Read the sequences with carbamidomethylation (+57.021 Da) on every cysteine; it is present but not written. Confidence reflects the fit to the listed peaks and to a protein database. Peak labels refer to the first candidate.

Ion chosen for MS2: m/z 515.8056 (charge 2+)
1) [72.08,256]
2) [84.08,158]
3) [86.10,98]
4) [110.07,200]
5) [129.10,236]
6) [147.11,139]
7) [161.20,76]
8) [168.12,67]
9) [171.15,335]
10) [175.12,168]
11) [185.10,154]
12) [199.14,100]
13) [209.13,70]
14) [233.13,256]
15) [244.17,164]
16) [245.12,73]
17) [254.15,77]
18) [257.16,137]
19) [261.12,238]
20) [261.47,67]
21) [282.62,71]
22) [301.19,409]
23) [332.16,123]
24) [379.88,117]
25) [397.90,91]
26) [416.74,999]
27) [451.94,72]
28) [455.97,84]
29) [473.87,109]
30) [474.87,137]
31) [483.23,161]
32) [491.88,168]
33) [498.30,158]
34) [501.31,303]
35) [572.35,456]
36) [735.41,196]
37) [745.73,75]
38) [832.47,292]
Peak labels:
72.08	imm(V)
84.08	imm(K-NH3)
129.10	y1-H2O
147.11	y1
171.15	a2
199.14	b2
233.13	PY-CO internal
261.12	PY internal
332.16	PYA internal
416.74	y7++
501.31	y4
572.35	y5
735.41	y6
832.47	y7
Match: VVPYAPTRK
Chance of being right: 99%
PTMs: none; Elemental formula: C48H79N13O12; Monoisotopic mass: 1029.5971 Da; Precursor mass error: -0.5 ppm; From protein: Hydrolase (BATR1942_03200, A0ABM5LUK3); Species: Bacillus atrophaeus; Order not fixed by the main ion series: P6-R8

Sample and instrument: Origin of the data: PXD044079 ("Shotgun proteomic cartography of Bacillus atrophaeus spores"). Derived from Bacillus atrophaeus ATCC 9372. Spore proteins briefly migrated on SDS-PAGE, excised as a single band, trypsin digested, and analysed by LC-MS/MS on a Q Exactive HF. The sample: strain: ATCC 9372; material: spores; extract: SDS-PAGE single band, trypsin digest. Proteolytic enzyme: trypsin. Spectrometer: Q Exactive HF.